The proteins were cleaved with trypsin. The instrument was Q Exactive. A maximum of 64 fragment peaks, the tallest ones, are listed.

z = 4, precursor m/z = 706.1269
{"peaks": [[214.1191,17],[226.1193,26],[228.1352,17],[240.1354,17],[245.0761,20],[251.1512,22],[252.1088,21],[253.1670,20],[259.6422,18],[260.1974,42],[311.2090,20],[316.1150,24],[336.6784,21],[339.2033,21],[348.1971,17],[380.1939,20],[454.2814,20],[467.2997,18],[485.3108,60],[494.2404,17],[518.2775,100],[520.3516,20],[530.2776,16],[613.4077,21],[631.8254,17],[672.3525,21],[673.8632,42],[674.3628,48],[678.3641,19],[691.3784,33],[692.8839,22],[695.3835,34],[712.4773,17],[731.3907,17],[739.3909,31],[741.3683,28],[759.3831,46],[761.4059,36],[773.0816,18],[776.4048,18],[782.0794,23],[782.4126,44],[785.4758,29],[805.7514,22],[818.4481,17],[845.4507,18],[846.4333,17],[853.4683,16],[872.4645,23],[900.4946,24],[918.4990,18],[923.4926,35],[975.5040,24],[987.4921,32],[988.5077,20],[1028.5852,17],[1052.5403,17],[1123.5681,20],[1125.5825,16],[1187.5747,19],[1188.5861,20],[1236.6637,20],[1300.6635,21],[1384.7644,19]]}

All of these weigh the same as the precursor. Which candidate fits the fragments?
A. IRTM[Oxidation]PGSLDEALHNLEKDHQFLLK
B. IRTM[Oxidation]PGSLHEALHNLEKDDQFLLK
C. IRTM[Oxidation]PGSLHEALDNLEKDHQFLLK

IRTM[Oxidation]PGSLDEALHNLEKDHQFLLK, listed as A. The b and y ion matches total 20 for A, 10 for B and 15 for C.

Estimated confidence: confident
Marked peaks: 260.1974 = y2 +LK, 520.3516 = y4 +FL, 785.4758 = y6 +HQ, 900.4946 = y7 +D, 1028.5852 = y8 +K, 1384.7644 = y11 +NLE, 692.8839 = y11²⁺, 761.4059 = y12²⁺ +H, 853.4683 = y14²⁺ +AL, 975.5040 = y16²⁺ +DE, 518.2775 = b4, 259.6422 = b4²⁺, 672.3525 = b6 +PG, 336.6784 = b6²⁺, 759.3831 = b7 +S, 380.1939 = b7²⁺, 872.4645 = b8 +L, 987.4921 = b9 +D, 1187.5747 = b11 +EA, 1300.6635 = b12 +L, 253.1670 = b2-NH3, 454.2814 = b4-CH4SO, 695.3835 = b7-CH4SO, 741.3683 = b7-H2O, 923.4926 = b9-CH4SO, 1052.5403 = b10-CH4SO, 1236.6637 = b12-CH4SO, 731.3907 = a7, 316.1150 = internal-DEA, 494.2404 = internal-HNLE, 1188.5861 = b11 13C